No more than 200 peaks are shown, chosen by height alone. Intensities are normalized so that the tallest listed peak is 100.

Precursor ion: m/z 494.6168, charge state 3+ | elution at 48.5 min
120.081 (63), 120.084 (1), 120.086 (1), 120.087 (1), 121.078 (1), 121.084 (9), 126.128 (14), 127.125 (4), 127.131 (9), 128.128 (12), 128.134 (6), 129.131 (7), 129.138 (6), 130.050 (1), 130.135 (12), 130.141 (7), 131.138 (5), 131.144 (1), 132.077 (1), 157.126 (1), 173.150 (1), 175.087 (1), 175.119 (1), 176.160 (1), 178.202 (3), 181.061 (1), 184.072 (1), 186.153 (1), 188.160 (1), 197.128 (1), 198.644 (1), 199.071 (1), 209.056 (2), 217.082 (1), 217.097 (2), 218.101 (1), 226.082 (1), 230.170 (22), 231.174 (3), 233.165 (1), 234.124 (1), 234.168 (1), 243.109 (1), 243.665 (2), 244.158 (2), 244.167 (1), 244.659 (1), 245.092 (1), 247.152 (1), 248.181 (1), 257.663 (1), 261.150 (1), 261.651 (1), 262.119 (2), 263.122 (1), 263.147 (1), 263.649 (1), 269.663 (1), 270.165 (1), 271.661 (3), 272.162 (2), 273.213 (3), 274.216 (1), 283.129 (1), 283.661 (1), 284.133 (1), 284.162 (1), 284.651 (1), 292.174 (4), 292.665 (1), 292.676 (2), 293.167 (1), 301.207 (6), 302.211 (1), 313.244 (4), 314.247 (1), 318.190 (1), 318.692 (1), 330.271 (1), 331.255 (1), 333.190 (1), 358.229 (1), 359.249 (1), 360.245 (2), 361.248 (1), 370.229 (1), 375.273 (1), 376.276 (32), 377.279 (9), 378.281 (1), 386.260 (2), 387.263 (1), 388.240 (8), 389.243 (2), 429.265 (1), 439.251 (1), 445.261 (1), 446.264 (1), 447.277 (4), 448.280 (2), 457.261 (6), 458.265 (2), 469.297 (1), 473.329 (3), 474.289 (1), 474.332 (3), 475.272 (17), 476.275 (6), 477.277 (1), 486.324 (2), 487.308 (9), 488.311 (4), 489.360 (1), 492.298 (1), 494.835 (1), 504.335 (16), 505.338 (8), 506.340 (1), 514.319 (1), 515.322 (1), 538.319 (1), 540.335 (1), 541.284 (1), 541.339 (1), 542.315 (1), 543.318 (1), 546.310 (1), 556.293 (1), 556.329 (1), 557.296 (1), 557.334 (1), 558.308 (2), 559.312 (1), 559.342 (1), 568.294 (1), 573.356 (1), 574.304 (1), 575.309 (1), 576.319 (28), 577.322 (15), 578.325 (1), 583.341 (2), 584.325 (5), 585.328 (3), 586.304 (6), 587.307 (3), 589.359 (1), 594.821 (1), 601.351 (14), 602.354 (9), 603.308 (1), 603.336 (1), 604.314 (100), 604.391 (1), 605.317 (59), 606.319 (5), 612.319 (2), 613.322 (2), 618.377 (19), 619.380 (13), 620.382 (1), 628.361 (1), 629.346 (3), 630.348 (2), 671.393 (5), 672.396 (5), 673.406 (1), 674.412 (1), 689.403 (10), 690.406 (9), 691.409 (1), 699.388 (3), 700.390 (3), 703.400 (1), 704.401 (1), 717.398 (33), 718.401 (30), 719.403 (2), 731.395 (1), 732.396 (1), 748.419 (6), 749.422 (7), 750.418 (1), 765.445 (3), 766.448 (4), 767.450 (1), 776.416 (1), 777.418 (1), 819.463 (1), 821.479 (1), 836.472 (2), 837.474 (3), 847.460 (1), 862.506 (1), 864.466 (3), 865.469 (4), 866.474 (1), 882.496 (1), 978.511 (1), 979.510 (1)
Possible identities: {"[TMT6plex]-ASSELFNQK[TMT6plex]": "confident, 99%"}
Precursor error: -0.4 ppm
Backbone bonds with an ion: 8 of 8
Source protein: Hydroxymethylglutaryl-CoA synthase, cytoplasmic (Hmgcs1, Q8JZK9)
Measured neutral mass: 1480.829 Da
Fragment assignments: [(376.276, "y1"), (504.335, "y2"), (618.377, "y3"), (765.445, "y4"), (301.207, "b1"), (388.240, "b2"), (475.272, "b3"), (604.314, "b4"), (717.398, "b5"), (864.466, "b6"), (978.511, "b7"), (359.249, "y1-NH3"), (486.324, "y2-H2O"), (487.308, "y2-NH3"), (244.158, "y2-NH3²⁺"), (601.351, "y3-NH3"), (748.419, "y4-NH3"), (370.229, "b2-H2O"), (457.261, "b3-H2O"), (586.304, "b4-H2O"), (699.388, "b5-H2O"), (273.213, "a1"), (360.245, "a2"), (447.277, "a3"), (576.319, "a4"), (689.403, "a5"), (836.472, "a6"), (199.071, "internal SE-H2O"), (217.082, "internal SE"), (234.124, "internal FN-CO"), (243.109, "internal NQ"), (262.119, "internal FN"), (120.081, "immonium F"), (230.170, "tag ion"), (126.128, "reporter ion"), (127.125, "reporter ion"), (127.131, "reporter ion"), (128.128, "reporter ion"), (128.134, "reporter ion"), (129.131, "reporter ion"), (129.138, "reporter ion"), (130.135, "reporter ion"), (130.141, "reporter ion"), (131.138, "reporter ion"), (131.144, "reporter ion"), (231.174, "tag ion iso1"), (244.659, "y2-NH3²⁺ iso1"), (263.122, "internal FN iso1"), (274.216, "a1 iso1"), (302.211, "b1 iso1"), (361.248, "a2 iso1"), (377.279, "y1 iso1"), (378.281, "y1 iso2"), (389.243, "b2 iso1"), (448.280, "a3 iso1"), (458.265, "b3-H2O iso1"), (476.275, "b3 iso1"), (477.277, "b3 iso2"), (488.311, "y2-NH3 iso1"), (505.338, "y2 iso1"), (506.340, "y2 iso2"), (577.322, "a4 iso1"), (578.325, "a4 iso2"), (587.307, "b4-H2O iso1"), (602.354, "y3-NH3 iso1"), (605.317, "b4 iso1"), (606.319, "b4 iso2"), (619.380, "y3 iso1"), (620.382, "y3 iso2"), (690.406, "a5 iso1"), (691.409, "a5 iso2"), (718.401, "b5 iso1"), (719.403, "b5 iso2")]

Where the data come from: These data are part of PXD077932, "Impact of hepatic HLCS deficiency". Source organism: Mus musculus. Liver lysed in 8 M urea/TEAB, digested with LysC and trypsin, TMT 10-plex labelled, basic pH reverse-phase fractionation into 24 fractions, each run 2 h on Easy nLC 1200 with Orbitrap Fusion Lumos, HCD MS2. Recorded for this sample: run type: fraction series; material: liver; genotype: Hlcs floxed; time: 24 h fasted; tmt mix: eGFP-injected control and iCre-injected Hlcs liver knockout; fraction: 5. Protein digestion was performed with trypsin. The measurements used Orbitrap Fusion Lumos as the mass spectrometer and HCD for fragmentation.